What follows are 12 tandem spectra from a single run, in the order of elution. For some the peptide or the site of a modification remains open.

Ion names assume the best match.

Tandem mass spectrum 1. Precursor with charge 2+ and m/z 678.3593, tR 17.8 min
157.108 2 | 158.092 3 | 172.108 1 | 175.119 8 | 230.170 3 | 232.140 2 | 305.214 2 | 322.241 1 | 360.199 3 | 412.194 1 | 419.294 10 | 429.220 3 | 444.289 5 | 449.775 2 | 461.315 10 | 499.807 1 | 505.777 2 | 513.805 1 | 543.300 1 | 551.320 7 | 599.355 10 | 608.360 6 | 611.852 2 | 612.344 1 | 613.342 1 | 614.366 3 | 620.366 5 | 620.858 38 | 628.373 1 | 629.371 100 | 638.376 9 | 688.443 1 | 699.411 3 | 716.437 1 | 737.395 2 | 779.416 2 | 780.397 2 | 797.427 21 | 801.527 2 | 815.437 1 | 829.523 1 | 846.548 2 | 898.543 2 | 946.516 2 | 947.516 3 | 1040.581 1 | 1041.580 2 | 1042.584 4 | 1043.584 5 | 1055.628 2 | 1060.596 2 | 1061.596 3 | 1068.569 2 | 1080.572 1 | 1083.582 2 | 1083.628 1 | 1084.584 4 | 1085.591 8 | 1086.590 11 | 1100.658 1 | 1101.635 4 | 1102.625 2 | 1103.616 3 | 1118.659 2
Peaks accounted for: 175.119 (y1 +R), 232.140 (y2 +G), 360.199 (y3 +Q), 461.315 (b1 +[TMTpro]-R), 716.437 (b4 +PSA), 829.523 (b5 +L), 157.108 (y1-H2O), 158.092 (y1-NH3), 429.220 (y4-H3PO4), 613.342 (y6-H3PO4), 797.427 (y8-H3PO4), 628.373 (b3-NH3), 699.411 (b4-NH3), 898.543 (b6-H3PO4), 449.775 (b6-H3PO4++), 513.805 (b7-H3PO4++), 1083.628 (b8-H3PO4), 688.443 (a4), 801.527 (a5), 629.371 (parent-H3PO4++), 305.214 (cleaved tag)
Rank 1: [TMTpro]-RPSALS[Phospho]QGR (confidence 98%)
PTMs: a TMTpro tag on the N-terminus and phosphorylation on S6
Theoretical neutral mass: 1354.7043 Da
Cleavages seen: 6 of 8
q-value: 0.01
Order not fixed by the main ion series: P2-A4

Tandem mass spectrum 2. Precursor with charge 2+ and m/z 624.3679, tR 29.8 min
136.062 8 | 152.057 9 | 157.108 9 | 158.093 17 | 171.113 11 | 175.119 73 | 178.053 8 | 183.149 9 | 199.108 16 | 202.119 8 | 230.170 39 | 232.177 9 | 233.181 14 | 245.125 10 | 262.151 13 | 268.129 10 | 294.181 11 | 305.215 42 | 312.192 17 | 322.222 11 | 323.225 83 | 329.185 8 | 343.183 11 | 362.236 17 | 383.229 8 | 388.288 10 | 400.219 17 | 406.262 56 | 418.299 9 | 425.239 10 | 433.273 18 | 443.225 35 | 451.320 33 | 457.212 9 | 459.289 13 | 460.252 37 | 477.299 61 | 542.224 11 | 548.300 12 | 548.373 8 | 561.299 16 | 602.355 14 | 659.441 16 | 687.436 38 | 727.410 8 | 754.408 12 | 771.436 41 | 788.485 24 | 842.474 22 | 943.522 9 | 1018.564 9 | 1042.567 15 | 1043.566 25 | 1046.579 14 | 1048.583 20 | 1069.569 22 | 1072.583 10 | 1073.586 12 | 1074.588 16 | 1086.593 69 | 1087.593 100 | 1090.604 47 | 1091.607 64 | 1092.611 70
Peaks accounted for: 175.119 (y1 +R), 561.299 (y5), 771.436 (y7 +PL), 842.474 (y8 +A), 406.262 (b1 +[TMTpro]-T), 477.299 (b2 +A), 687.436 (b4 +PL), 157.108 (y1-H2O), 158.093 (y1-NH3), 329.185 (y6-NH3++), 754.408 (y7-NH3), 459.289 (b2-H2O), 659.441 (a4), 305.215 (cleaved tag)
Rank 1: [TMTpro]-TAPLSTTPR (confidence 55%)

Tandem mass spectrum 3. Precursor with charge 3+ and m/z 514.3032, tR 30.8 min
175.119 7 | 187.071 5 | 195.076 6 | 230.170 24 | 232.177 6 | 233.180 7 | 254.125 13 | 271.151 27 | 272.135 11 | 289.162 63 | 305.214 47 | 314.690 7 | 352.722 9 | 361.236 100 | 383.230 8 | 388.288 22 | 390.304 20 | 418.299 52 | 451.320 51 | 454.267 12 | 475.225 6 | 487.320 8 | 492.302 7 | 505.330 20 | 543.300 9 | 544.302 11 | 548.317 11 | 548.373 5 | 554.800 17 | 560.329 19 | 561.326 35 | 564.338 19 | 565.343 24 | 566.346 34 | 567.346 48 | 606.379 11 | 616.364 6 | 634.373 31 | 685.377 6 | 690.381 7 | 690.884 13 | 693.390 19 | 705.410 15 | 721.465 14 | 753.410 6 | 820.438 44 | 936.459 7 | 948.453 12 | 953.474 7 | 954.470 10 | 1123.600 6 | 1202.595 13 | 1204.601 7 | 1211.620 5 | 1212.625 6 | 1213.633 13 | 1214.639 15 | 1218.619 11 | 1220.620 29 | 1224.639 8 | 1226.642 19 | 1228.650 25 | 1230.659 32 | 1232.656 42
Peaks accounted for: 451.320 (y1 +K[TMTpro]), 721.465 (y3 +NR), 361.236 (y3++), 454.267 (y5++ +AD), 1123.600 (y7 +SE), 418.299 (b1 +[TMTpro]-L), 505.330 (b2 +S), 634.373 (b3 +E), 705.410 (b4 +A), 820.438 (b5 +D), 352.722 (y3-NH3++), 487.320 (b2-H2O), 616.364 (b3-H2O), 390.304 (a1), 606.379 (a3), 305.214 (cleaved tag)
Rank 1: [TMTpro]-LSEADNRK[TMTpro] (confidence 80%)

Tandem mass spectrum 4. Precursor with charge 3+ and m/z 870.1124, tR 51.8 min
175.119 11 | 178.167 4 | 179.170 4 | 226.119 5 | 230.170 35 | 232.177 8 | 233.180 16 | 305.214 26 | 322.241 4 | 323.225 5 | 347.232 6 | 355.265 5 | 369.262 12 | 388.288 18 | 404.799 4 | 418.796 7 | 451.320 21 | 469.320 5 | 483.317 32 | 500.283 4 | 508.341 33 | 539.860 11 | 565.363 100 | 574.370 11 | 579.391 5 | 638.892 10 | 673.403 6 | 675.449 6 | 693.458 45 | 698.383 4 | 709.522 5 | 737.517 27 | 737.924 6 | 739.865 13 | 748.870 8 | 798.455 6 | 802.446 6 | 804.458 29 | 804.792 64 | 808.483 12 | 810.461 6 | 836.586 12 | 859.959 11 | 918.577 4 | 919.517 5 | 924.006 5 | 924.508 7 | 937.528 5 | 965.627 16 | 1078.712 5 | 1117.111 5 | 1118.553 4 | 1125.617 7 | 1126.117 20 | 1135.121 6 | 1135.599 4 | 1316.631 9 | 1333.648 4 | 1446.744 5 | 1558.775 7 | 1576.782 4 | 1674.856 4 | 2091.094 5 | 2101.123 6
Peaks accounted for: nothing assigned
Rank 1: no reliable match

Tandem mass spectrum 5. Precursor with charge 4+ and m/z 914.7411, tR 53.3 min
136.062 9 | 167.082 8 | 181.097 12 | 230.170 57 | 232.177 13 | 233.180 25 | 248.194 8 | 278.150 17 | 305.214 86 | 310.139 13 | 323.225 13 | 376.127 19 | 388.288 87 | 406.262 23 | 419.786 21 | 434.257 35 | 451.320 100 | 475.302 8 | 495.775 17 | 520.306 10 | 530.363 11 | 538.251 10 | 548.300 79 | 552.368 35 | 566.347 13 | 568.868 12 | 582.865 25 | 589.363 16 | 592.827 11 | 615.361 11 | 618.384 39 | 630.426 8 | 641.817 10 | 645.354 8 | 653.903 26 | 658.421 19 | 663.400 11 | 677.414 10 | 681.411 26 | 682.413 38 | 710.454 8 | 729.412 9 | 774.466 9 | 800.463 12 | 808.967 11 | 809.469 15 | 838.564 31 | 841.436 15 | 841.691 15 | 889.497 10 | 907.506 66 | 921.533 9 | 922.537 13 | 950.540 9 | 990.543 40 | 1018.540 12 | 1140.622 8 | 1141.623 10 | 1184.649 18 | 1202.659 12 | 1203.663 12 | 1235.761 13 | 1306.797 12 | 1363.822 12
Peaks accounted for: nothing assigned
Rank 1: unknown

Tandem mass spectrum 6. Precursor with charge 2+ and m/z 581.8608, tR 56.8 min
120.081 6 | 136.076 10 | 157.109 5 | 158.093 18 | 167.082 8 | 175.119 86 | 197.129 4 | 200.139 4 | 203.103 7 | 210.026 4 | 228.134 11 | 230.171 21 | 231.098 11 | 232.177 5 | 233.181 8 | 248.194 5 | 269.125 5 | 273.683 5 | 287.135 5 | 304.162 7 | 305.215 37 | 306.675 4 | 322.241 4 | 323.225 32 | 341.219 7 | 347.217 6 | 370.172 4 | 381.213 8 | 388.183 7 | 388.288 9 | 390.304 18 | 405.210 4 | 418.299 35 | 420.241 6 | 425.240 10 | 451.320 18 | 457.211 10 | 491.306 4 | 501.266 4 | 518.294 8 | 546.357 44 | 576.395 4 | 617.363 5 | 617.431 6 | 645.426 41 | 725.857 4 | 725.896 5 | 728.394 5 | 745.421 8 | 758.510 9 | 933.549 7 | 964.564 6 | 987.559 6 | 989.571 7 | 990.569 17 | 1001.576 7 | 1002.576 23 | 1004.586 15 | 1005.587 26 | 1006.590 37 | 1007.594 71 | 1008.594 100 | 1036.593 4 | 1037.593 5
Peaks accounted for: 175.119 (y1 +R), 304.162 (y2 +E), 405.210 (y3 +T), 518.294 (y4 +I), 617.363 (y5 +V), 745.421 (y6 +Q), 418.299 (b1 +[TMTpro]-I), 546.357 (b2 +Q), 645.426 (b3 +V), 758.510 (b4 +I), 157.109 (y1-H2O), 158.093 (y1-NH3), 287.135 (y2-NH3), 388.183 (y3-NH3), 501.266 (y4-NH3), 728.394 (y6-NH3), 390.304 (a1), 617.431 (a3), 341.219 (internal-QVI), 305.215 (cleaved tag)
Rank 1: [TMTpro]-IQVITER (confidence 90%)
PTMs: a TMTpro tag on the N-terminus
Theoretical neutral mass: 1161.7042 Da
Cleavages seen: 6 of 6
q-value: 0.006
Order not fixed by the main ion series: none

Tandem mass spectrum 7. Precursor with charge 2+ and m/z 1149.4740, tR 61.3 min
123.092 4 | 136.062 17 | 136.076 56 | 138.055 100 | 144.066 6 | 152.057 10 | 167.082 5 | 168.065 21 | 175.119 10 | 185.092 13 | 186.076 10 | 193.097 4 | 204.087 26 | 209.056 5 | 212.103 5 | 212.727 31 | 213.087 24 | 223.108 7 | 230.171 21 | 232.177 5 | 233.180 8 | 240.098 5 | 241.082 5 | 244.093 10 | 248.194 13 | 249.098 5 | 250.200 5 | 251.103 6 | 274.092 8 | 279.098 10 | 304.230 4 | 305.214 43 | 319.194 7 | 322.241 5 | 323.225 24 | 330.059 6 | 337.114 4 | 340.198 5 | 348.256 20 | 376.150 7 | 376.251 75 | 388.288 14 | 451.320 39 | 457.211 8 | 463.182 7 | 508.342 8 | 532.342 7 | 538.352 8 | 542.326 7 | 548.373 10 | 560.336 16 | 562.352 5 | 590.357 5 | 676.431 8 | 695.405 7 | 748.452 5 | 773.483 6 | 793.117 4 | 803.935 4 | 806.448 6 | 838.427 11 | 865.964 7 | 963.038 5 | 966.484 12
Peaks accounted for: nothing assigned
Rank 1: unassigned

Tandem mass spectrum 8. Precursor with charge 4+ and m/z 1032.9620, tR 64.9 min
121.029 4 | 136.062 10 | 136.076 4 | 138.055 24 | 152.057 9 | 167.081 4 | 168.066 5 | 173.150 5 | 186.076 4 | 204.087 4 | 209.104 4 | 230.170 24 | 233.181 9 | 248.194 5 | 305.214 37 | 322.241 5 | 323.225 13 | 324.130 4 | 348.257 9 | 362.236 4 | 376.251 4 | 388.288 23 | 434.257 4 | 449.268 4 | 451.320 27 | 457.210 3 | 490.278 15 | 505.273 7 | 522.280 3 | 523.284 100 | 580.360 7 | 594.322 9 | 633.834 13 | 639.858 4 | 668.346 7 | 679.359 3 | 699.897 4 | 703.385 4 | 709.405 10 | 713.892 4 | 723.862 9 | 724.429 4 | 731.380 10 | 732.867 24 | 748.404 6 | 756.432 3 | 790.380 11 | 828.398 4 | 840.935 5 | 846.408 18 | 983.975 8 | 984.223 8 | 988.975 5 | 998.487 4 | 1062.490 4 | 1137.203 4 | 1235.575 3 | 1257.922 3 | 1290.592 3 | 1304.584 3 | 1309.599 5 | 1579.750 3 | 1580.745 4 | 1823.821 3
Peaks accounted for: nothing assigned
Rank 1: no peptide assigned

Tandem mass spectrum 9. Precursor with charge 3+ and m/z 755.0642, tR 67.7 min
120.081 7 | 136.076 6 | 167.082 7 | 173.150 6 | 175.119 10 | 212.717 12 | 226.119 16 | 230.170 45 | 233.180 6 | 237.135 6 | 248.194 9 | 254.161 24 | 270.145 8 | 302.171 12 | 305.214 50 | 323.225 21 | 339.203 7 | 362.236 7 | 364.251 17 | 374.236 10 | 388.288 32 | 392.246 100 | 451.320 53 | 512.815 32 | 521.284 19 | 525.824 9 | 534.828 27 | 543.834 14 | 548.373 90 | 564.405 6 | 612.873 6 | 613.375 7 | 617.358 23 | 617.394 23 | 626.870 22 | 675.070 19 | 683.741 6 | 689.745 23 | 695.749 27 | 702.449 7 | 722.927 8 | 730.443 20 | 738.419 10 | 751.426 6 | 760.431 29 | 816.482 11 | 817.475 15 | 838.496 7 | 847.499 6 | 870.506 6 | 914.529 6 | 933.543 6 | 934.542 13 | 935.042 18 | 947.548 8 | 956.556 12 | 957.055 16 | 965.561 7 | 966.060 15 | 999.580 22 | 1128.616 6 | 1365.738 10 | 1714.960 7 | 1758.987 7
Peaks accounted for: 451.320 (y1 +K[TMTpro]), 548.373 (y2 +P), 392.246 (b1 +[TMTpro]-S), 617.358 (b3 +PQ), 730.443 (b4 +L), 817.475 (b5 +S), 617.394 (y3-H3PO4), 534.828 (y7-H3PO4++), 999.580 (b7-H3PO4), 626.870 (b9-H3PO4++), 364.251 (a1), 702.449 (a4), 339.203 (internal-PQL), 305.214 (cleaved tag)
Rank 1: [TMTpro]-SPQLSLS[Phospho]PRPTS[Phospho]PK[TMTpro] (confidence 80%)

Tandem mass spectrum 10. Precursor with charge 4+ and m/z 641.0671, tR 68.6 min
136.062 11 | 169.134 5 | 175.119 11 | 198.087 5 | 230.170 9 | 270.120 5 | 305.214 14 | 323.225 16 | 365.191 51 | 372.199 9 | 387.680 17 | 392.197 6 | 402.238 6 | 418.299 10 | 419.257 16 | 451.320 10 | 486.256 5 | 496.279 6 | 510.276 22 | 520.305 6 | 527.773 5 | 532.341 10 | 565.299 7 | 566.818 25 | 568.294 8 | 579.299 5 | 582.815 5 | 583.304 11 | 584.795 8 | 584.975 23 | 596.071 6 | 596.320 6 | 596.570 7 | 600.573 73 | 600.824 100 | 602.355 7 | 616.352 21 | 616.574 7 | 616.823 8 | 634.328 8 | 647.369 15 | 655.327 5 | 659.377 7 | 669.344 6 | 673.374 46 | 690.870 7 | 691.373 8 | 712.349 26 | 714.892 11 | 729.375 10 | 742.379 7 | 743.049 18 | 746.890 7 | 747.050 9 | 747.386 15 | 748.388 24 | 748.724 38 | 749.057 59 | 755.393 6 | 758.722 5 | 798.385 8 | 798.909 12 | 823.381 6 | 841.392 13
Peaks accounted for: 175.119 (y1 +R), 419.257 (b1 +[TMTpro]-N), 532.341 (b2 +I), 647.369 (b3 +D), 402.238 (b4++ +R), 510.276 (b6++ +SE), 566.818 (b7++ +I), 616.352 (b8++ +V), 673.374 (b9++ +N), 746.890 (b10++ +M[Oxidation]), 372.199 (y3-H3PO4), 729.375 (y7-H3PO4), 365.191 (y7-H3PO4++), 486.256 (y9-H3PO4++), 616.574 (parent-H3PO4++++), 305.214 (cleaved tag), 616.823 (parent-H3PO4++++ isotope)
Rank 1: [TMTpro]-NIDRSEIVNM[Oxidation]LEGSGRQS[Phospho]R (confidence 50%); alternatively [TMTpro]-NIDRSEIVNM[Oxidation]LEGS[Phospho]GRQSR (confidence 45%)
The doubt is over which residue is modified.

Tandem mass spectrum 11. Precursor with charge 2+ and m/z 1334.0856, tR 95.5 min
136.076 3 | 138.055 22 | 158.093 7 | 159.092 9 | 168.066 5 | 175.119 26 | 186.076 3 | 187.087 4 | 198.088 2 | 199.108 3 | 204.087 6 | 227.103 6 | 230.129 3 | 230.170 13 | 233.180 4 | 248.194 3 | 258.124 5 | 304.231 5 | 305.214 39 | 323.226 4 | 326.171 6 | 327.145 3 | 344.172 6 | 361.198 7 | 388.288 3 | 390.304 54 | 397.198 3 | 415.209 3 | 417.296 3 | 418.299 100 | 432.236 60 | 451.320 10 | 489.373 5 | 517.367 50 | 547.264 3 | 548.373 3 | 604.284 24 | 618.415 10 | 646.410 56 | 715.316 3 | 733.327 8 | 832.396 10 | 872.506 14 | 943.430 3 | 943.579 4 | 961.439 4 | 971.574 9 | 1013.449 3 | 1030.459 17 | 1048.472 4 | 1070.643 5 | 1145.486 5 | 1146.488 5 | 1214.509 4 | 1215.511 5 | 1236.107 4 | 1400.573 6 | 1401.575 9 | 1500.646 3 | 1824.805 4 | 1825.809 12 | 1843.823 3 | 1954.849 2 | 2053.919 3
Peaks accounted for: nothing assigned
Rank 1: unassigned

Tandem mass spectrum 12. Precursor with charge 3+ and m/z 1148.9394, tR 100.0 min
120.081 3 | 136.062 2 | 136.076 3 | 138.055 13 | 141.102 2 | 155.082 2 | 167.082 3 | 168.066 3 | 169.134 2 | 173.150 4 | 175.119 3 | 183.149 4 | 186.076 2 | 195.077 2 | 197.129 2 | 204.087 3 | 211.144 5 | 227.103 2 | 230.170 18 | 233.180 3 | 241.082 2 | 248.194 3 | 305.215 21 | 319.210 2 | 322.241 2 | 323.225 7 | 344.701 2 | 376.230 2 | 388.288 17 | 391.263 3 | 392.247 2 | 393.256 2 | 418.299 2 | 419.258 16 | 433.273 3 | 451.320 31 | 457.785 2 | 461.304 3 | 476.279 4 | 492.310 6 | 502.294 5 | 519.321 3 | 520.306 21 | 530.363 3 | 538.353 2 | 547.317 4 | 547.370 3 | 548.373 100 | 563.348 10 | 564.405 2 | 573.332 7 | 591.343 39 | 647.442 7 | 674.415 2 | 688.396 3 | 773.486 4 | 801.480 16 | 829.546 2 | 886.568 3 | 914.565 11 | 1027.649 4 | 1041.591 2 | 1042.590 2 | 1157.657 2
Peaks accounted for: nothing assigned
Rank 1: no confident match

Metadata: The sample was obtained from Mus musculus. Conditions of this sample: run type: fraction series; material: leukemia cells from xenograft; health: CRLF2-rearranged Ph-like B-cell acute lymphoblastic leukemia; treatment: ruxolitinib in vivo; extract: TiO2 phosphopeptide enrichment; mixed channels: ruxolitinib 0, 3, 7, 28, 56 days in two xenograft models; fraction: 16. For digestion, trypsin was used. MS instrument: Q Exactive HF | fragmentation: HCD.